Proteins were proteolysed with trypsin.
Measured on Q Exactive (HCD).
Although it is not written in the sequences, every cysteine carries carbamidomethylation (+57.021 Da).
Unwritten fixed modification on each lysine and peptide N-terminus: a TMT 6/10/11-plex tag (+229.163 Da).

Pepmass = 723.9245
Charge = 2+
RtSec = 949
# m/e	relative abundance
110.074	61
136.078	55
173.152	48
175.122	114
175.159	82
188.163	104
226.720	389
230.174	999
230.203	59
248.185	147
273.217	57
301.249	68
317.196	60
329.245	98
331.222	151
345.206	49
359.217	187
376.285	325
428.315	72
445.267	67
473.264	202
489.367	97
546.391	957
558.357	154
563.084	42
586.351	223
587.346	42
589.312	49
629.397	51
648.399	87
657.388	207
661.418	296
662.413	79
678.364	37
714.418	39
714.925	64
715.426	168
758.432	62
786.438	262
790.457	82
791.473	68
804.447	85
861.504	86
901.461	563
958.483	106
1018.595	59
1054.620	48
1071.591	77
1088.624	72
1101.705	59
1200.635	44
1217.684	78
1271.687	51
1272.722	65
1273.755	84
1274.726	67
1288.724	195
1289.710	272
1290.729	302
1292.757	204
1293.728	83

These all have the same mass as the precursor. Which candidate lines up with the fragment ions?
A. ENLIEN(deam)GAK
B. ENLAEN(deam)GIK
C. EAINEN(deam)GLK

Option: B; peptide: ENLAEN(deam)GIK.

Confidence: very high, 99%
Fragment assignments:
m/z 230.174: tag ion
m/z 331.222: a1
m/z 359.217: b1
m/z 376.285: y1
m/z 445.267: a2
m/z 473.264: b2
m/z 489.367: y2
m/z 546.391: y3
m/z 558.357: a3
m/z 586.351: b3
m/z 587.346: b3 M+1
m/z 629.397: a4
m/z 657.388: b4
m/z 661.418: y4
m/z 662.413: y4 M+1
m/z 714.925: parent-H2O++
m/z 715.426: parent-NH3++
m/z 758.432: a5
m/z 786.438: b5
m/z 790.457: y5
m/z 791.473: y5 M+1
m/z 861.504: y6
m/z 901.461: b6
m/z 958.483: b7
m/z 1088.624: y8